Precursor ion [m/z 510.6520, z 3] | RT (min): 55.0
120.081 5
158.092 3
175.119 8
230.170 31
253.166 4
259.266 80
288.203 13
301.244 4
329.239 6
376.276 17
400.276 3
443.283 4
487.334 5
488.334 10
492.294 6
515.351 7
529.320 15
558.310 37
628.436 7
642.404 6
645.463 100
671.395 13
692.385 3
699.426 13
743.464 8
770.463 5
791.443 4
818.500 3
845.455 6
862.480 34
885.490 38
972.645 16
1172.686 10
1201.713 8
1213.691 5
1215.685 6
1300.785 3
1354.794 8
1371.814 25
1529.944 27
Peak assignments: 230.170 = whole tag; 301.244 = a1; 329.239 = b1; 376.276 = y1; 443.283 = b2; 515.351 = y2-NH3; 558.310 = b3; 628.436 = y3-NH3; 645.463 = y3; 671.395 = b4; 743.464 = y4-NH3; 770.463 = b5; 885.490 = b6; 972.645 = y6; 1201.713 = y8; 1529.944 = precursor
What it could be:
1) [TMT6plex]-VNDIVDLRK[TMT6plex] (99%)
Modified residues: a TMT 6/10/11-plex tag on the N-terminus and a TMT 6/10/11-plex tag on K9 | Explained intensity: 54% | Bond coverage: 7 of 8 | Organism: Bacillus subtilis | Neutral mass: 1528.934 Da | Residues the ladder does not order: L7-R8
Further peaks fit a co-eluting peptide: [TMT6plex]-GIEIGFR (2+), giving 175.119 = y1; 400.276 = b2; 492.294 = y4; 529.320 = b3; 642.404 = b4; 699.426 = b5

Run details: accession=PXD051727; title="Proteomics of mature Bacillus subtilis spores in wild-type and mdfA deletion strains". Taxonomy: Bacillus subtilis PY79. The sample: strain: PY79; material: mature spores; extract: high pH reversed-phase peptide fraction; fraction: 5. The digest was prepared with trypsin. Instrument for these spectra: Orbitrap Fusion.